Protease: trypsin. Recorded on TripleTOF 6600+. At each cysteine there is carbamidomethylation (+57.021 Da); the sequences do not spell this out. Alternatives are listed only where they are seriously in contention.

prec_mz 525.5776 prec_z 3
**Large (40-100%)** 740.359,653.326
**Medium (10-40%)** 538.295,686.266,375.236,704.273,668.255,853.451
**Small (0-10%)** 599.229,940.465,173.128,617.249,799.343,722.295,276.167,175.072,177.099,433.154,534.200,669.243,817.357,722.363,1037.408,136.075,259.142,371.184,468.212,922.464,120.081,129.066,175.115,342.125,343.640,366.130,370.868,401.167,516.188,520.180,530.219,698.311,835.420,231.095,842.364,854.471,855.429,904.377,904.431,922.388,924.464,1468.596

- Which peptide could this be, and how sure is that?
  SSEETTSLSDYVTR (confidence 99%)

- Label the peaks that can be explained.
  [(276.17, "y2"), (375.24, "y3"), (538.30, "y4"), (653.33, "y5"), (740.36, "y6"), (853.45, "y7"), (940.47, "y8"), (175.07, "b2"), (433.15, "b4"), (534.20, "b5"), (722.30, "b7"), (922.39, "b9"), (1037.41, "b10"), (259.14, "y2-NH3"), (835.42, "y7-H2O"), (922.46, "y8-H2O"), (516.19, "b5-H2O"), (617.25, "b6-H2O"), (704.27, "b7-H2O"), (817.36, "b8-H2O"), (904.38, "b9-H2O"), (366.13, "internal-SDY"), (136.08, "imm. Y")]